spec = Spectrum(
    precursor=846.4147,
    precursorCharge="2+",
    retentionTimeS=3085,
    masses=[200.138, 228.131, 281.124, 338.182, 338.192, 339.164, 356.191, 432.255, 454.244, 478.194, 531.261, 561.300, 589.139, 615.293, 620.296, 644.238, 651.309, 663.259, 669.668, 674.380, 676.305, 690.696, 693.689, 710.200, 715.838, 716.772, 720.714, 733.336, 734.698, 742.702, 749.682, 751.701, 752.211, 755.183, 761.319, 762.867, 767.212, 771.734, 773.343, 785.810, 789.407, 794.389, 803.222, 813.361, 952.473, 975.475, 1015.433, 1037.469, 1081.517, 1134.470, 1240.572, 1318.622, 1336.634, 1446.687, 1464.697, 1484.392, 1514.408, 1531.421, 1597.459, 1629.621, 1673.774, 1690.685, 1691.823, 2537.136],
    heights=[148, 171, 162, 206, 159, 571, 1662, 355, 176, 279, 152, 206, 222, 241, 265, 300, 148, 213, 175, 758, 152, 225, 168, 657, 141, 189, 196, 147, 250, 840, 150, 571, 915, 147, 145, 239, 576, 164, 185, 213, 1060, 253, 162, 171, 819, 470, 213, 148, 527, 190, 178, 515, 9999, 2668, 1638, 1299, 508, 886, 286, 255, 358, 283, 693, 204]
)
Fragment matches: y4 432.255; y5 +E 561.300; y6 +L 674.380; y7 +D 789.407; y8 +Y 952.473; y9 +E 1081.517; y11++ +GT 620.296; y12 +P 1336.634; y13 +Q 1464.697; b2 +NL 228.131; b3 +Q 356.191; b13 1446.687; y12-H2O 1318.622; b3-H2O 338.182; b3-NH3 339.164; a2 200.138; parent 1691.823; internal PGTEYD 663.259
Candidates, best first:
  NLQPGTEYDLEVSAR [0.99]
Calculated mass: 1690.8162 Da
Matched intensity: 61%
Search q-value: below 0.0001

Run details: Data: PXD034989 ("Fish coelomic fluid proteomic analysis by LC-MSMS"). enzyme=trypsin. Data were collected on timsTOF Pro.